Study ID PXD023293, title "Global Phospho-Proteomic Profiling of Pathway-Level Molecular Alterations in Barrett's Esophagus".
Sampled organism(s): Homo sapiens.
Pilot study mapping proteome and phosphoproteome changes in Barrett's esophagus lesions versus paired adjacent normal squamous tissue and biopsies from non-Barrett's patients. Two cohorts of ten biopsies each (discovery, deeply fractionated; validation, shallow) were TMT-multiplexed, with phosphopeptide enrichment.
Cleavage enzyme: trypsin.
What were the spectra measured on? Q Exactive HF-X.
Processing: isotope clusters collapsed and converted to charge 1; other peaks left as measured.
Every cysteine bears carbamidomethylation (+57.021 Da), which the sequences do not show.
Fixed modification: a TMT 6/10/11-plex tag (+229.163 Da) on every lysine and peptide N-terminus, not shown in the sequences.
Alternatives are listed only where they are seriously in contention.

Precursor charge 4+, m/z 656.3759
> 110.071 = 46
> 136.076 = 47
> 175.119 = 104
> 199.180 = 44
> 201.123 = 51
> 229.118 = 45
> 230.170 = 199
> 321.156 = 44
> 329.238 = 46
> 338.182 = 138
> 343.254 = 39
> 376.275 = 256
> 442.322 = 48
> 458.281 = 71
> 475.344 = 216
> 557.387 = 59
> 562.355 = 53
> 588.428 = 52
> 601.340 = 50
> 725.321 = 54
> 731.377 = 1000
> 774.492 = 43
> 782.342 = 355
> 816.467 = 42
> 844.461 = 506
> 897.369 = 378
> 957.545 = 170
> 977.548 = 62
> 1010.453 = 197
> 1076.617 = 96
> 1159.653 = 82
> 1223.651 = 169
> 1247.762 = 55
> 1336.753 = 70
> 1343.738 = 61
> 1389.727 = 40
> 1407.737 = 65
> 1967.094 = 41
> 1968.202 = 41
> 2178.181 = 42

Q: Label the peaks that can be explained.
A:
* 376.275 = y1 +K
* 475.344 = y2 +V
* 588.428 = y3 +L
* 774.492 = y5 +DA
* 977.548 = b4
* 1076.617 = b5 +V
* 1223.651 = b6 +M[+15.9949]
* 1407.737 = b8 +PS
* 1159.653 = b6-CH4SO
* 1343.738 = b8-CH4SO
* 1389.727 = b8-H2O
* 230.170 = whole tag

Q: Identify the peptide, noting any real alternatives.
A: M[+15.9949]NKEVM[+15.9949]PSIQSLDALVK
Confidence: 0.99
Runners-up: nothing close

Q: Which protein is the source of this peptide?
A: Gastrokine-1 (GKN1, Q9NS71), residues 86 to 102.

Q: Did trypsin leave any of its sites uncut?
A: 1: after K3.

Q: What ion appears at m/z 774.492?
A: You are looking at y5 at m/z 774.492, which corresponds to the last 5 residues (DALVK), charge 1+.